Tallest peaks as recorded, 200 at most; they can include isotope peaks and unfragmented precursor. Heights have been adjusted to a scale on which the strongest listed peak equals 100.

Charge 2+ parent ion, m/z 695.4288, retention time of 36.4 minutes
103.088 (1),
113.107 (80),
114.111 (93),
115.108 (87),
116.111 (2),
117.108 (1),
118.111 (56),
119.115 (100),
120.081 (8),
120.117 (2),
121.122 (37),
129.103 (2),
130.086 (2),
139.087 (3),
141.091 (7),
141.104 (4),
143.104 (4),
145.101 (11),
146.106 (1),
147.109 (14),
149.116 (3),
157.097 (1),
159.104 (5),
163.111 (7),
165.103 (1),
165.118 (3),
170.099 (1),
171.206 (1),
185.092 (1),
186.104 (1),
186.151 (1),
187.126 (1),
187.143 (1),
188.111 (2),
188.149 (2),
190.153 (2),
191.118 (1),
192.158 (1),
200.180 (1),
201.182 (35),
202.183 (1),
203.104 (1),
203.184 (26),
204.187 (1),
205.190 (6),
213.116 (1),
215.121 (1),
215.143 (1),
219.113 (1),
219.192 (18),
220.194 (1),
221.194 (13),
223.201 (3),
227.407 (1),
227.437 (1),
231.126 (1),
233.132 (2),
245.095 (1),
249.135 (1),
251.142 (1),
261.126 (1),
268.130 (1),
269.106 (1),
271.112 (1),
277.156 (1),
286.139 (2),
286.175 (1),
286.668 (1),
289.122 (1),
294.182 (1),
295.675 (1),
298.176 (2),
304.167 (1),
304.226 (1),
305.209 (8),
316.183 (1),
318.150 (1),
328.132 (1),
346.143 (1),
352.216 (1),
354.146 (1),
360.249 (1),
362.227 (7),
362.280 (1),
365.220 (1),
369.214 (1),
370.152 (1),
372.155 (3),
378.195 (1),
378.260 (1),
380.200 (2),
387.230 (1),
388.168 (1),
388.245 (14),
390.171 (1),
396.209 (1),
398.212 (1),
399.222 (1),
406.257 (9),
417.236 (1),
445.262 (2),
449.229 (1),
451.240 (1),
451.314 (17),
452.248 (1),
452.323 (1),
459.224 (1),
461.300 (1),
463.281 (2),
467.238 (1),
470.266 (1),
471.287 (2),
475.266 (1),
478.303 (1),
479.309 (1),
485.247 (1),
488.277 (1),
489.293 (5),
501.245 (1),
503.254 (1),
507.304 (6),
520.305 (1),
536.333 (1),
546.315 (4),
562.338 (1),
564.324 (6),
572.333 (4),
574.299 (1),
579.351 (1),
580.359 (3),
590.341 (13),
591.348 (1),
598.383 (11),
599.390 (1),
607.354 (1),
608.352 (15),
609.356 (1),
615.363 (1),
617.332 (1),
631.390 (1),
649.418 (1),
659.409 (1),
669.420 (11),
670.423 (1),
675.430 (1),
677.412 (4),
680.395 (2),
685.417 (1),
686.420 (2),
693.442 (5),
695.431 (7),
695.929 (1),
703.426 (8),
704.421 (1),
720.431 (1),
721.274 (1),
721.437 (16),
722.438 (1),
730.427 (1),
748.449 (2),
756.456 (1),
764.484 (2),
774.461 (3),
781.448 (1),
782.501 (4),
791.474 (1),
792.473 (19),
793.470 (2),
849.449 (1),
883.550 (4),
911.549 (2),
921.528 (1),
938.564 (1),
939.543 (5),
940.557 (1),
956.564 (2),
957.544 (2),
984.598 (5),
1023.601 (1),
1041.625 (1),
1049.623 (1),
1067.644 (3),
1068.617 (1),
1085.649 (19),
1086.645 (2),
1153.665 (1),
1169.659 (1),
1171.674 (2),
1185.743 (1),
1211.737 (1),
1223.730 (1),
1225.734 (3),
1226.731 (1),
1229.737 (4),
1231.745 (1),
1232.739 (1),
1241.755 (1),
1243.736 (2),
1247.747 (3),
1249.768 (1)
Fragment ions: 451.314: y1; 598.383: y2; 669.420: y3; 782.501: y4; 883.550: y5; 984.598: y6; 406.257: b1; 507.304: b2; 608.352: b3; 721.437: b4; 792.473: b5; 939.543: b6; 489.293: b2-18; 590.341: b3-18; 703.426: b4-18; 774.461: b5-18; 921.528: b6-18; 378.260: a1; 479.309: a2; 580.359: a3; 693.442: a4; 911.549: a6; 686.420: parent-18(2+); 695.431: parent(2+); 286.175: internal-TLA; 298.176: internal-TTL-18; 316.183: internal-TTL; 305.209: whole tag; 113.107: reporter; 114.111: reporter; 115.108: reporter; 116.111: reporter; 117.108: reporter; 118.111: reporter; 119.115: reporter; 120.117: reporter; 121.122: reporter; 591.348: b3-18+i; 599.390: y2+i; 609.356: b3+i; 670.423: y3+i; 695.929: parent(2+)+i; 722.438: b4+i; 793.470: b5+i
Candidates:
1. [iTRAQ8plex]-TTTLAFK[iTRAQ8plex] [very strong]
Modifications: an iTRAQ 8-plex tag on the N-terminus and an iTRAQ 8-plex tag on K7
Chemical formula: C50[13C]14H108N14[15N]2O17
Monoisotopic mass: 1388.8489 Da
Precursor mass error: -4.2 ppm
Explained intensity: 64%
Termini: one end was not made by the enzyme

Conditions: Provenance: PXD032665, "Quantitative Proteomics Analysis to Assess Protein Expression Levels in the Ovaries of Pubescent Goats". The sample was obtained from Capra hircus. The proteins underwent trypsin digestion. The mass spectrometer was Q Exactive HF.